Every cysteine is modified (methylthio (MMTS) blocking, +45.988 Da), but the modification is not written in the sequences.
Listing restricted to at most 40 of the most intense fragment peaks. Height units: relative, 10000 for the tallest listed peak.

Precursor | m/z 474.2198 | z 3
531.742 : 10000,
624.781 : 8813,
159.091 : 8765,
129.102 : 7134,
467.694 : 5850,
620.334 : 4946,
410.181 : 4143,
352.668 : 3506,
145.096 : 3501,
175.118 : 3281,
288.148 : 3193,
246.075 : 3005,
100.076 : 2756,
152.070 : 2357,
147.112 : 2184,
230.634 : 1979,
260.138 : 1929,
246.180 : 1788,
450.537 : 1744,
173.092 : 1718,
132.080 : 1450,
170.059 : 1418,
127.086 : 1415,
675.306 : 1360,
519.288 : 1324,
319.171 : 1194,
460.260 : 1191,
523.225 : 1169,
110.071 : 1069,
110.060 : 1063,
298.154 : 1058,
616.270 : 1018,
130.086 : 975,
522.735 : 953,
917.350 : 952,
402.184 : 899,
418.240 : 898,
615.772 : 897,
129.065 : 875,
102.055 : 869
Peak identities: 175.118 y1, 460.260 y3, 230.634 y3²⁺, 288.148 y4²⁺, 352.668 y5²⁺, 410.181 y6²⁺, 467.694 y7²⁺, 531.742 y8²⁺, 624.781 y9²⁺, 675.306 y10²⁺, 450.537 y10³⁺, 173.092 b2, 917.350 y7-NH3, 522.735 y8-H2O²⁺, 523.225 y8-NH3²⁺, 615.772 y9-H2O²⁺, 616.270 y9-NH3²⁺, 145.096 a2, 102.055 immonium E, 159.091 immonium W
Proposed peptide: ATWKDDEDRER - 0.99
Mods: none; Elemental formula: C58H89N19O23; Monoisotopic mass: 1419.6379 Da; Mass error: -0.2 ppm; Intensity explained: 62%; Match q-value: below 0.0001; From protein: Saccharopine dehydrogenase [NADP(+), L-glutamate-forming] (LYS9, P38999); Protein positions: 303-313; Measured neutral mass: 1419.638 Da; Stretches of unproven order: R9-E10

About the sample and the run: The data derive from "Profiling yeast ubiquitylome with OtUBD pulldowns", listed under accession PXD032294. The origin of the sample is Saccharomyces cerevisiae. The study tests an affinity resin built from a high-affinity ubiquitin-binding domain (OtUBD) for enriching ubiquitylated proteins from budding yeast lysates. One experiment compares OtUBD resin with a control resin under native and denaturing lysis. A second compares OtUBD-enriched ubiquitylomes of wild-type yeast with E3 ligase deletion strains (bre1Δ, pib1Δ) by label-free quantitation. Sample conditions: material: whole cell lysate, affinity pulldown eluate; medium: YPD; time: mid-exponential phase. Digestion of the proteins employed trypsin. Recorded on Q Exactive.